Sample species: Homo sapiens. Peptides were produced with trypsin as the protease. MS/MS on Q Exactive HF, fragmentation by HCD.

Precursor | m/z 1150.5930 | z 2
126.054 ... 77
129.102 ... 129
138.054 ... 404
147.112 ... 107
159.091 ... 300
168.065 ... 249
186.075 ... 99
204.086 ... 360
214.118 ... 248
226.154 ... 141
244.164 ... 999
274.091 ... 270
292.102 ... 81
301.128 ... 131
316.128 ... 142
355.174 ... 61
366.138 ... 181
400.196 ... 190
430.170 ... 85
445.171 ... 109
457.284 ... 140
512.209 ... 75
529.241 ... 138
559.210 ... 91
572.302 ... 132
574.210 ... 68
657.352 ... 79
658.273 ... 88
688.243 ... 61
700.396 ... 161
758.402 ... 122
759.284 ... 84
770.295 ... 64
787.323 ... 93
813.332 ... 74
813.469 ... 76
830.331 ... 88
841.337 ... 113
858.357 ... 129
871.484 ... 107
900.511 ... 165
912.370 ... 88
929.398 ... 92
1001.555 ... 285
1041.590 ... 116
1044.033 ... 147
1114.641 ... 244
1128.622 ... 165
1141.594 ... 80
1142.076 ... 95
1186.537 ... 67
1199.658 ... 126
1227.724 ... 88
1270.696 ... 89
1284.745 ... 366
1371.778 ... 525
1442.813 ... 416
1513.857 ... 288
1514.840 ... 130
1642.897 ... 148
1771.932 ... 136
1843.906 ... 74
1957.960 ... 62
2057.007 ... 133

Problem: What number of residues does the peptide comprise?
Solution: 21 amino acid residues.

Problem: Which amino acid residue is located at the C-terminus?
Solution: The residue is lysine (K).

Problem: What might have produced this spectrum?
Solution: VNWEEEAASGLLTSLKDNVPK
Confidence in the match: high, 99%

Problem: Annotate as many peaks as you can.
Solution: 244.164 -> y2, 1371.778 -> y13, 1442.813 -> y14, 1284.745 -> y12, 159.091 -> immonium W, 1513.857 -> y15, 1001.555 -> y9, 214.118 -> b2, 1114.641 -> y10, 400.196 -> b3, 900.511 -> y8, 700.396 -> y6, 1642.897 -> y16, 1044.033 -> y19++, 316.128 -> internal-WE, 226.154 -> y2-H2O, 529.241 -> b4, 1771.932 -> y17, 2057.007 -> b19, 572.302 -> y5, 301.128 -> internal-NW, 129.102 -> y1-H2O, 858.357 -> b7, 841.337 -> b7-NH3, 445.171 -> internal-WEE, 147.112 -> y1, 1142.076 -> precursor-NH3++, 787.323 -> b6, 929.398 -> b8, 559.210 -> internal-NWEE, 1227.724 -> y11, 912.370 -> b8-NH3, 430.170 -> internal-NWE, 512.209 -> b4-NH3, 1843.906 -> b17, 574.210 -> internal-WEEE, 1186.537 -> b11, 770.295 -> b6-NH3

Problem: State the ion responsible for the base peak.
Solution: m/z 244.164 = y2; the last 2 residues (PK), charge 1+.

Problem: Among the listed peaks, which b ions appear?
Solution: b2, b3, b4, b6, b7, b8, b11, b17 and b19.

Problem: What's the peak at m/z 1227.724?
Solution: The signal at m/z 1227.724 corresponds to y11, namely the last 11 residues (LLTSLKDNVPK), charge 1+.

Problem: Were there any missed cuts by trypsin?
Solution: The missed-cleavage count is 1, with no cut after K16.